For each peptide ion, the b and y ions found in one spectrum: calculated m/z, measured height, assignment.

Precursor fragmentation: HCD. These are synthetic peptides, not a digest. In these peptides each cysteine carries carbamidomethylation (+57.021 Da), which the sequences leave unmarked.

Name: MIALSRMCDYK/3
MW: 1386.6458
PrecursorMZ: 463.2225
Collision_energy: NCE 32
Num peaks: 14
147.113 43 y1
245.132 23 b2
310.176 100 y2
316.169 3 b3
425.203 3 y3
480.207 6 y7 2+
536.749 13 y8 2+
572.268 82 y9 2+
585.234 2 y4
628.810 24 y10 2+
716.274 2 y5
959.407 10 y7
1072.491 4 y8
1143.529 3 y9

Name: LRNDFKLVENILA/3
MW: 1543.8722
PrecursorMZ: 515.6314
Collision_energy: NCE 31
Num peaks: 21
203.139 43 y2
270.192 4 b2
387.716 2 b6 2+
430.266 1 y4
444.259 9 b7 2+
493.793 12 b8 2+
499.262 18 b4
558.314 27 b9 2+
559.309 3 y5
581.329 1 y10 2+
615.336 100 b10 2+
646.331 24 b5
658.377 52 y6
671.878 72 b11 2+
716.401 1 y12 2+
728.420 2 b12 2+
774.426 12 b6
887.510 10 b7
986.578 6 b8
1115.621 6 b9
1229.664 3 b10

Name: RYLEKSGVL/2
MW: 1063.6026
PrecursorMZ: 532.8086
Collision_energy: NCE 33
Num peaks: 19
132.102 17 y1
231.170 19 y2
320.172 7 b2
345.700 5 b5 2+
373.226 6 y7 2+
375.224 10 y4
389.216 22 b6 2+
417.727 58 b7 2+
433.256 25 b3
467.261 47 b8 2+
503.319 8 y5
562.298 91 b4
632.361 2 y6
690.393 100 b5
745.445 2 y7
777.425 27 b6
834.447 49 b7
908.509 4 y8
933.515 12 b8

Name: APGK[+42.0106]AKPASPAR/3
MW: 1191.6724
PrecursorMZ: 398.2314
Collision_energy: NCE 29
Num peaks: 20
169.097 21 b2
172.108 12 y3 2+
175.119 18 y1
226.119 3 b3
246.156 1 y2
299.669 45 y6 2+
343.209 27 y3
346.708 10 b7 2+
363.716 6 y7 2+
396.224 37 b4
430.241 33 y4
467.261 3 b5
484.288 18 y9 2+
501.278 30 y5
512.799 100 y10 2+
561.325 46 y11 2+
595.356 6 b6
598.331 94 y6
726.426 12 y7
797.463 16 y8

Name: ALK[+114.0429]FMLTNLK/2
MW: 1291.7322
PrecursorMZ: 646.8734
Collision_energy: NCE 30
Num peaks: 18
147.113 10 y1
185.128 9 b2
260.197 6 y2
374.240 11 y3
427.266 58 b3
475.287 21 y4
554.813 65 y8 2+
574.335 7 b4
588.372 22 y5
611.355 18 y9 2+
705.375 4 b5
719.412 43 y6
818.459 5 b6
866.480 100 y7
919.507 2 b7
1033.550 2 b8
1108.618 30 y8
1146.634 2 b9

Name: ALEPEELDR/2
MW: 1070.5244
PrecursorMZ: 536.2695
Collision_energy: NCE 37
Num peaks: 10
175.119 31 y1
185.128 49 b2
290.146 8 y2
314.171 2 b3
379.688 20 y6 2+
403.230 17 y3
532.273 27 y4
661.315 26 y5
758.368 100 y6
887.411 16 y7